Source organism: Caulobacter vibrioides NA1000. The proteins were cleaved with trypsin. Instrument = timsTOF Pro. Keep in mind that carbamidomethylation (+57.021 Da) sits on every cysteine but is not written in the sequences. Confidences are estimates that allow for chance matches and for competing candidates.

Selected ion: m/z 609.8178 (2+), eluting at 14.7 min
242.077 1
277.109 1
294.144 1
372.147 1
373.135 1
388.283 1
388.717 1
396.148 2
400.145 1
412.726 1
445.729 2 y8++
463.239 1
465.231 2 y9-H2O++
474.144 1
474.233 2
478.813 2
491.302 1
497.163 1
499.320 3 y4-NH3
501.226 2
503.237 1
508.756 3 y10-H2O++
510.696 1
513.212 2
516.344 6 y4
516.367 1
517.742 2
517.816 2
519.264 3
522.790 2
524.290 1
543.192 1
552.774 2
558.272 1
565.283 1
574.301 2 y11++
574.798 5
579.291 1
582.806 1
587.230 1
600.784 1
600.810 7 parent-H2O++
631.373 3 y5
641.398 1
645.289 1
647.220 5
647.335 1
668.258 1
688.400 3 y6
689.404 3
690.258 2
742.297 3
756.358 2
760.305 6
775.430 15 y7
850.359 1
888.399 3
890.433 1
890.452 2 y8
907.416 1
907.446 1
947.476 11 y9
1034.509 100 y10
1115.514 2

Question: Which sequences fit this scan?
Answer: AISGDSGDQLKK
Match probability: 0.99

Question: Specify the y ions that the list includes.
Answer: y4, y5, y6, y7, y8, y9, y10 and y11.

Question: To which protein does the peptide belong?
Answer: AMP nucleosidase (amn, A0A0H3C461), residues 357 to 368.

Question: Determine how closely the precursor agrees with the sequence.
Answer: The calculated m/z equals 609.8199; accordingly, the error equals -3.4 ppm.

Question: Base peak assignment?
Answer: Ion y10 is the peak at m/z 1034.509: the last 10 residues (SGDSGDQLKK), charge 1+.